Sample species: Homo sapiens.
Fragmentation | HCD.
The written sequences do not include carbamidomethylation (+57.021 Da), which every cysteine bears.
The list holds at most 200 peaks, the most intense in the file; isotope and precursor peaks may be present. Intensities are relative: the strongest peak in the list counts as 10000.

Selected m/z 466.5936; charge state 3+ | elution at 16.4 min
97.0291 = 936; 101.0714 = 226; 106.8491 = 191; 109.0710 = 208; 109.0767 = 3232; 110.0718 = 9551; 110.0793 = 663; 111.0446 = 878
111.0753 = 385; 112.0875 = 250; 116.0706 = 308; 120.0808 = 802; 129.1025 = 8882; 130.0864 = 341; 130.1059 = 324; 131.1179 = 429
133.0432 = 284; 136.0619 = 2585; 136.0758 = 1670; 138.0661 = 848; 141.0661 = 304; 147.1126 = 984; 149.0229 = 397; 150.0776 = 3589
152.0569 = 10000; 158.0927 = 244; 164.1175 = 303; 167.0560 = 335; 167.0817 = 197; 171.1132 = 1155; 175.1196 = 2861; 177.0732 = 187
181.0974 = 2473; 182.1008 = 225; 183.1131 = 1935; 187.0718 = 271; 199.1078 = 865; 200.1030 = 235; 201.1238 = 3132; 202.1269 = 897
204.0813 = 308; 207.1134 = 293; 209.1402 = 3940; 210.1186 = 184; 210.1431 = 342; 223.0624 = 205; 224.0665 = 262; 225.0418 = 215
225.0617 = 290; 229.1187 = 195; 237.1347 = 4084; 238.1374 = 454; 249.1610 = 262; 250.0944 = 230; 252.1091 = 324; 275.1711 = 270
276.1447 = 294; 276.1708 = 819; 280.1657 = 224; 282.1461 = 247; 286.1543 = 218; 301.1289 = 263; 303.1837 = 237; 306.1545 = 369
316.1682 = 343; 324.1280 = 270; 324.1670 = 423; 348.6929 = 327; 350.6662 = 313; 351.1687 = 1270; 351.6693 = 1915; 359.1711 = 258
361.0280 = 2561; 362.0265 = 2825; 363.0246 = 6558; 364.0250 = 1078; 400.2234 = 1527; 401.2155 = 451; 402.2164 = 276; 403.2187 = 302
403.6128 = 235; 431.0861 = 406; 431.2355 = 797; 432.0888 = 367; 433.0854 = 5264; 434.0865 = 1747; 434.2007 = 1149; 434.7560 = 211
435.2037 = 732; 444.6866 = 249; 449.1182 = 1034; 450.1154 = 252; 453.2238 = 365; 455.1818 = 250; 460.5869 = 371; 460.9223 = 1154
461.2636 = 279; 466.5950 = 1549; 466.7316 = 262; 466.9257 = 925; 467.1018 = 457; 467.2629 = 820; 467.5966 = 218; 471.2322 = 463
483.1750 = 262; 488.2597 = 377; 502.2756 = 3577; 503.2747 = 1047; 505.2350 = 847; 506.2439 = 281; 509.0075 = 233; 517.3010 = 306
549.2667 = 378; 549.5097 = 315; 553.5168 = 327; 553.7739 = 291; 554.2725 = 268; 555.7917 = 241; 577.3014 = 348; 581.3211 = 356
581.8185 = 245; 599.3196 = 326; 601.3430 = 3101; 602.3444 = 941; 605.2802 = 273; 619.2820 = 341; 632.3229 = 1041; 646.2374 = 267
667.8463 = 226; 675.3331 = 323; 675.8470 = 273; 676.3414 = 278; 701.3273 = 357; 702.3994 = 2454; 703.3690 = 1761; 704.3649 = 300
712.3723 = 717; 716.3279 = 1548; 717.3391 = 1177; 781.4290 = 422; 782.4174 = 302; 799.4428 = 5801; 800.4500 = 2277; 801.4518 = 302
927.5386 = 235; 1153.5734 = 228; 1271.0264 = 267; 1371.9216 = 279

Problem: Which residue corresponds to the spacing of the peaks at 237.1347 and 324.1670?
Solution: The match is serine (S): gap 87.0323, residue mass 87.0320.

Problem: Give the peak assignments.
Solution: 101.0714 -> Imm-Q | 110.0718 -> Imm-H | 111.0753 -> Imm-H isotope | 112.0875 -> Imm-R-NH3 | 120.0808 -> Imm-F | 158.0927 -> y1-NH3 | 175.1196 -> y1 | 209.1402 -> a2 | 210.1431 -> a2 isotope | 237.1347 -> b2 | 238.1374 -> b2 isotope | 286.1543 -> y2-NH3 | 306.1545 -> b3-H2O | 324.1670 -> b3 | 348.6929 -> b6 2+ | 400.2234 -> y7 2+ | 431.2355 -> y3 | 453.2238 -> b4-H2O | 460.5869 -> prec-H2O 3+ | 460.9223 -> prec-NH3 3+ | 466.5950 -> prec 3+ | 466.9257 -> prec 3+ isotope | 467.2629 -> prec 3+ 2nd isotope | 467.5966 -> prec 3+ 3rd isotope | 471.2322 -> b4 | 502.2756 -> y4 | 503.2747 -> y4 isotope | 581.3211 -> y10 2+ | 581.8185 -> y10 2+ isotope | 599.3196 -> b5 | 601.3430 -> y5 | 602.3444 -> y5 isotope | 702.3994 -> y6 | 781.4290 -> y7-H2O | 782.4174 -> y7-NH3 | 799.4428 -> y7 | 800.4500 -> y7 isotope | 801.4518 -> y7 2nd isotope | 927.5386 -> y8

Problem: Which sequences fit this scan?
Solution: HVSFKPTVAQQR [firm]

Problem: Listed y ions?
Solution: y1, y3, y4, y5, y6, y7, y8 and y10.

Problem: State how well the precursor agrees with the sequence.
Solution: Error +1.0 ppm vs. calculated m/z 466.5931.